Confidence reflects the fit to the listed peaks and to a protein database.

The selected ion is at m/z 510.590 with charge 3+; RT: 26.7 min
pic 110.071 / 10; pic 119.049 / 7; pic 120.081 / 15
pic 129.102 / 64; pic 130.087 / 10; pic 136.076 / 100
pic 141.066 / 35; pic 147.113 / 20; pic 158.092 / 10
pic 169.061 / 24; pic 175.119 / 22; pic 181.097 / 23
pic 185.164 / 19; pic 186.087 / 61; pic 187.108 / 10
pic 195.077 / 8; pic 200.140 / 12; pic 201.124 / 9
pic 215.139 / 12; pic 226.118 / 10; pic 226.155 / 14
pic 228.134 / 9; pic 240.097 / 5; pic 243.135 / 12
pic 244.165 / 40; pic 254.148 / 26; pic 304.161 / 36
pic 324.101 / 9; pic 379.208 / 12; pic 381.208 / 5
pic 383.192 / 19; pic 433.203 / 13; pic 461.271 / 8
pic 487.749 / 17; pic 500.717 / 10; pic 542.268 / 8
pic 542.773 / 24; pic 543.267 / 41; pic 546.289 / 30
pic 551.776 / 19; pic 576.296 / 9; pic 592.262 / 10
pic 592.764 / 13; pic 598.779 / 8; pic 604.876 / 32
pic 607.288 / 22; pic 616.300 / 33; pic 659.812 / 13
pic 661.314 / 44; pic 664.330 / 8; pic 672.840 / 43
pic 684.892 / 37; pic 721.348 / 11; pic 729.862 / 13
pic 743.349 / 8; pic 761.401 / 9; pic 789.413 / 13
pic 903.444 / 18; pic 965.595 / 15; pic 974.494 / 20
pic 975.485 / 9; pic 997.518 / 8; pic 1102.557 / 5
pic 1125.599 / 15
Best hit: ANLEQANKDLEER (high, 99%)
Modified residues: none | Chemical formula: C62H104N20O25 | Theoretical neutral mass: 1528.7481 Da | Bond coverage: 12 of 12 | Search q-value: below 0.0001 | Source protein: Tropomyosin-1 (100113505, A0A7M7TD49) | Protein positions: 62-74 | Organism: Nasonia vitripennis | Neutral mass: 1528.748 Da
Interpreted peaks:
pic 110.071 / 10 ?; pic 119.049 / 7 ?; pic 120.081 / 15 ?
pic 129.102 / 64 ?; pic 130.087 / 10 ?; pic 136.076 / 100 ?
pic 141.066 / 35 ?; pic 147.113 / 20 ?; pic 158.092 / 10 a2
pic 169.061 / 24 b2-NH3; pic 175.119 / 22 y1; pic 181.097 / 23 ?
pic 185.164 / 19 ?; pic 186.087 / 61 b2; pic 187.108 / 10 ?
pic 195.077 / 8 ?; pic 200.140 / 12 internal NL-CO; pic 201.124 / 9 ?
pic 215.139 / 12 internal LE-CO; pic 226.118 / 10 ?; pic 226.155 / 14 ?
pic 228.134 / 9 internal NL; pic 240.097 / 5 ?; pic 243.135 / 12 internal LE
pic 244.165 / 40 ?; pic 254.148 / 26 ?; pic 304.161 / 36 y2
pic 324.101 / 9 ?; pic 379.208 / 12 ?; pic 381.208 / 5 ?
pic 383.192 / 19 ?; pic 433.203 / 13 y3; pic 461.271 / 8 ?
pic 487.749 / 17 y8^2+; pic 500.717 / 10 ?; pic 542.268 / 8 ?
pic 542.773 / 24 y9-H2O^2+; pic 543.267 / 41 y9-NH3^2+; pic 546.289 / 30 y4
pic 551.776 / 19 y9^2+; pic 576.296 / 9 ?; pic 592.262 / 10 ?
pic 592.764 / 13 ?; pic 598.779 / 8 ?; pic 604.876 / 32 ?
pic 607.288 / 22 y10-H2O^2+; pic 616.300 / 33 y10^2+; pic 659.812 / 13 ?
pic 661.314 / 44 y5; pic 664.330 / 8 y11-NH3^2+; pic 672.840 / 43 y11^2+
pic 684.892 / 37 ?; pic 721.348 / 11 y12-NH3^2+; pic 729.862 / 13 y12^2+
pic 743.349 / 8 ?; pic 761.401 / 9 ?; pic 789.413 / 13 y6
pic 903.444 / 18 y7; pic 965.595 / 15 ?; pic 974.494 / 20 y8
pic 975.485 / 9 ?; pic 997.518 / 8 ?; pic 1102.557 / 5 y9
pic 1125.599 / 15 ?

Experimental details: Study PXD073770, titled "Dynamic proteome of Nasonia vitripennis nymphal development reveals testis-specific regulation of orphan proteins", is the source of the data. The sample is from Nasonia vitripennis. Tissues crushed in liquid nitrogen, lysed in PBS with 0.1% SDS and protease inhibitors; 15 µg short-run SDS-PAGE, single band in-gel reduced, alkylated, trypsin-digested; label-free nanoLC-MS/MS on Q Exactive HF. The enzyme used for digestion was trypsin. These spectra were measured on Q Exactive HF.